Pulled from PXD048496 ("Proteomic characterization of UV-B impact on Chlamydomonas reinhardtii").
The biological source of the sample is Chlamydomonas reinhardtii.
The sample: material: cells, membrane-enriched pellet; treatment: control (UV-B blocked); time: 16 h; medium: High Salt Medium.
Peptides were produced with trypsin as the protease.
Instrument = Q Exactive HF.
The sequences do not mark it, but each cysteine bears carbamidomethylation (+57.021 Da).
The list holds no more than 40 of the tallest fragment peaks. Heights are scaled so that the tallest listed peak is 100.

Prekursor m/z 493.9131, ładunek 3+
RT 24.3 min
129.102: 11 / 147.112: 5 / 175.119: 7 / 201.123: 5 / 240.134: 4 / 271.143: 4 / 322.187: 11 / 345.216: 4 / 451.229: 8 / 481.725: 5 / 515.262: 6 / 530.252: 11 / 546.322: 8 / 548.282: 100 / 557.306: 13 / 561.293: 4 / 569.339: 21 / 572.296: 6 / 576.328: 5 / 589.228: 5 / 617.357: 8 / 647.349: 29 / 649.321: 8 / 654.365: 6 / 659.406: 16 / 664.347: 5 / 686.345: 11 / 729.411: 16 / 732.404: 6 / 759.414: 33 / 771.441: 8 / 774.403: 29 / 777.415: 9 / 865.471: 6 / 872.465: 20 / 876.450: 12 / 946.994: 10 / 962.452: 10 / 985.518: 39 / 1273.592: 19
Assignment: NM[Oxidation]NESLKVPEFR
Match confidence: highly likely, 90%
Mods: oxidation on M2 | Mass error: -0.9 ppm | Explained intensity: 28% | Bond coverage: 5 of 11
Peak annotations:
175.119 → y1
322.187 → y2
451.229 → y3
548.282 → y4
647.349 → y5